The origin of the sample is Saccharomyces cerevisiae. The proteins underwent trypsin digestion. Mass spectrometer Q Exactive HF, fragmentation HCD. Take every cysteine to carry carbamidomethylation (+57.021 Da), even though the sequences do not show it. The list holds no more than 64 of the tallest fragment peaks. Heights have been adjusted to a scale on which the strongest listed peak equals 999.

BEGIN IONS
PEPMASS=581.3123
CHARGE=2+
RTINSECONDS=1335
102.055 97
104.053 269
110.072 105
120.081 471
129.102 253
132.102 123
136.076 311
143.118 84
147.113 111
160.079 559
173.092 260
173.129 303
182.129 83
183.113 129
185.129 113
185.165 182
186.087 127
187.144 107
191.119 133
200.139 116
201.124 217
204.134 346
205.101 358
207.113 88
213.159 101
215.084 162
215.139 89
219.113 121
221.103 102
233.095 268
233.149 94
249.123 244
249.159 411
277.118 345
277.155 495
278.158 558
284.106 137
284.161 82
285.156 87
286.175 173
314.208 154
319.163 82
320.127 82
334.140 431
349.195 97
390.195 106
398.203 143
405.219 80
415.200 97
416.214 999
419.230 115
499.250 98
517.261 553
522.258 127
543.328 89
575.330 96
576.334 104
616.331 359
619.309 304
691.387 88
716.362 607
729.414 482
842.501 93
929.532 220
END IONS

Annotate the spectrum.
m/z 147.113: y1
m/z 204.134: y2
m/z 319.163: y3
m/z 416.214: y4
m/z 517.261: y5
m/z 616.331: y6
m/z 729.414: y7
m/z 842.501: y8
m/z 929.532: y9
m/z 233.095: b2
m/z 320.127: b3
m/z 129.102: y1-H2O
m/z 398.203: y4-H2O
m/z 499.250: y5-H2O
m/z 215.084: b2-H2O
m/z 415.200: b4-H2O
m/z 205.101: a2
m/z 314.208: internal SIL
m/z 104.053: imm(M)

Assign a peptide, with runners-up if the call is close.
MTSILVTPDGK - 99%